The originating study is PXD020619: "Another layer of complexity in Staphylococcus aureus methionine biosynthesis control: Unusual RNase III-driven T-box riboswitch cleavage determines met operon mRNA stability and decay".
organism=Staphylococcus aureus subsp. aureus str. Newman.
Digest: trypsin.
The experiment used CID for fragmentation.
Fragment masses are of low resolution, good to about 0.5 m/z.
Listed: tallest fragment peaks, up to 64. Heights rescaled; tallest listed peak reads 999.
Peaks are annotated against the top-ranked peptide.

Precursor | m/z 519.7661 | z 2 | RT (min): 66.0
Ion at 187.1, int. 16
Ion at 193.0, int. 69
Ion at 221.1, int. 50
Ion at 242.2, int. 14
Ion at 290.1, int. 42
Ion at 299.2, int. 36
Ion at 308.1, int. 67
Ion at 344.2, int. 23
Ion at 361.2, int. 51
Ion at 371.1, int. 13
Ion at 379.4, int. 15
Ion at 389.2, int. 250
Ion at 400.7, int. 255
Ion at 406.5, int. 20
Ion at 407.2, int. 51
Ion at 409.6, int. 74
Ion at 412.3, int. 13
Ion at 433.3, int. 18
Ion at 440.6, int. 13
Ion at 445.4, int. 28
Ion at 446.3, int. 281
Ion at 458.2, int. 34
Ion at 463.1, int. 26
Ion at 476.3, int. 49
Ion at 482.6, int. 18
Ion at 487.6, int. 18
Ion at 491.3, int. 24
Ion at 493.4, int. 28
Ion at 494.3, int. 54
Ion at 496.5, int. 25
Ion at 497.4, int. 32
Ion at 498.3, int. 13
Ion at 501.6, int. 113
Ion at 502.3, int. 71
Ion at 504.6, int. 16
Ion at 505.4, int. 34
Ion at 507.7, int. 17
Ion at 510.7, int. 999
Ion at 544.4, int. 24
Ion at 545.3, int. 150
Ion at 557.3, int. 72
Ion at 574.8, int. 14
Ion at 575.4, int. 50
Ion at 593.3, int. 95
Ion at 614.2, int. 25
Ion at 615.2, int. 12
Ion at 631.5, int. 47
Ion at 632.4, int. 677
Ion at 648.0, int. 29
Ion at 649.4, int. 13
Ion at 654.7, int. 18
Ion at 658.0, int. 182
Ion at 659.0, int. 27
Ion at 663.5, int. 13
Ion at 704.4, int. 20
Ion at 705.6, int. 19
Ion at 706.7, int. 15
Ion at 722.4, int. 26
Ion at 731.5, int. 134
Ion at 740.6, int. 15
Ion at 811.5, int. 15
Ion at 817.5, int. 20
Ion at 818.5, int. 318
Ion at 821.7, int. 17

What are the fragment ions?
m/z 299.2: y2 +NR(+10.01)
m/z 446.3: y3 +F
m/z 545.3: y4 +V
m/z 632.4: y5 +S
m/z 731.5: y6 +V
m/z 818.5: y7 +S
m/z 491.3: y8++ +Y
m/z 221.1: b2 +GY
m/z 308.1: b3 +S
m/z 407.2: b4 +V
m/z 494.3: b5 +S
m/z 593.3: b6 +V
m/z 400.7: y7-H2O++
m/z 290.1: b3-H2O
m/z 389.2: b4-H2O
m/z 476.3: b5-H2O
m/z 722.4: b7-H2O
m/z 193.0: a2
m/z 510.7: p-H2O++

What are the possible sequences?
GYSVSVFNR(+10.01) (very high, 99%)